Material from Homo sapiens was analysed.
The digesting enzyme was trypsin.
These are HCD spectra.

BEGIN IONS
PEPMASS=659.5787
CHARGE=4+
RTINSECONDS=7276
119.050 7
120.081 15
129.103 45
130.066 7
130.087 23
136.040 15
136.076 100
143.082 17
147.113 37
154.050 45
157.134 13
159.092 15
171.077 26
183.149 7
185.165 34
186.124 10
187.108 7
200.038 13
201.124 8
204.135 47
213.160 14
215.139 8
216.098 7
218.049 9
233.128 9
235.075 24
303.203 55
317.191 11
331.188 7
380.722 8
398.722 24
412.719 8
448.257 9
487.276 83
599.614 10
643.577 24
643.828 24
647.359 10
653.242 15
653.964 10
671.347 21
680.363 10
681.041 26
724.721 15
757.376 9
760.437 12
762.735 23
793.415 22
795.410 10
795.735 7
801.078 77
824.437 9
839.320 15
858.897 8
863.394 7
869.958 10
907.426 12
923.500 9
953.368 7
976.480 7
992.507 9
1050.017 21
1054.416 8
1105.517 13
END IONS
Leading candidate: SM[Oxidation]DNMTVRVPETVADARQSIDVGK
Match confidence: 0.90
Modified residues: oxidation on M2; Monoisotopic mass: 2634.2742 Da; Precursor mass error: +4.4 ppm; Measured neutral mass: 2634.286 Da; Stretches of unproven order: S1-M2, V7-V9, P10-E11, T12-D15, A16-D21
Assignments: 147.113 (y1); 204.135 (y2); 303.203 (y3); 487.276 (y9(2+)); 680.363 (y13(2+)); 793.415 (y15(2+)); 647.359 (y18(3+)); 681.041 (y19(3+)); 724.721 (y20(3+)); 762.735 (y21(3+)); 801.078 (y22(3+)); 235.075 (b2); 129.103 (y1-H2O); 130.087 (y1-NH3); 186.124 (y2-H2O); 187.108 (y2-NH3); 171.077 (b2-CH4SO); 643.577 (parent-CH4SO(4+)); 643.828 (parent-CH4SO(4+) isotope)